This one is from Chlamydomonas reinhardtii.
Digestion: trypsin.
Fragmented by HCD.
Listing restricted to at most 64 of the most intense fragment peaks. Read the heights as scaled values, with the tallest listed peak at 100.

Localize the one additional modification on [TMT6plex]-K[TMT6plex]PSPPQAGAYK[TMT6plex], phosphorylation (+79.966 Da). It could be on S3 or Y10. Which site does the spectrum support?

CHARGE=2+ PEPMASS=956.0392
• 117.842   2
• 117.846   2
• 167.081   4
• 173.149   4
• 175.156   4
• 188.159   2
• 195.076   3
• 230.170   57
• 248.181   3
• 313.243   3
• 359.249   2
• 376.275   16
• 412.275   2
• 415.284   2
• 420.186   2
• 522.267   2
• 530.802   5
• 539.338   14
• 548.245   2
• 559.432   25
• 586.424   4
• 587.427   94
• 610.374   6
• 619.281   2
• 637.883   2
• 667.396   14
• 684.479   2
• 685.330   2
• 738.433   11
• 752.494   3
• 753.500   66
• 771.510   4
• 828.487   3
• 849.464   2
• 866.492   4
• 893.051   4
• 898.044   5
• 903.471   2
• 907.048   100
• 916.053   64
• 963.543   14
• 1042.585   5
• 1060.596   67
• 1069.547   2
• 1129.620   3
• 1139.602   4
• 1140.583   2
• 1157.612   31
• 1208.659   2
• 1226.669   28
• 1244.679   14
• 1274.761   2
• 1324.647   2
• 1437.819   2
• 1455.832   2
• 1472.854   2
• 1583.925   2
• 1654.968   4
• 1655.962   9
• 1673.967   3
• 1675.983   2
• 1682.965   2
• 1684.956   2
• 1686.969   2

A fit to y2 at 539.338, y4 at 667.396 and y8 at 1060.596 is obtained with S3 and not with Y10. The site of modification is S3; the peptide is [TMT6plex]-K[TMT6plex]PS[Phospho]PPQAGAYK[TMT6plex].

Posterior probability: 0.99
Identified fragments: y1 (376.28), y2 (539.34), y3 (610.37), y4 (667.40), y5 (738.43), y6 (866.49), y7 (963.54), y8 (1060.60), y8++ (530.80), y10 (1324.65), b1 (587.43), b2 (684.48), b7 (1244.68), y1-NH3 (359.25), y6-NH3 (849.46), y9-H3PO4 (1129.62), b3-H3PO4 (753.50), b7-H2O (1226.67), b9-H3PO4 (1274.76), b9-H3PO4++ (637.88), b10-H3PO4 (1437.82), a1 (559.43), p-H3PO4++ (907.05), internal-PPQAGA (522.27), intact tag (230.17)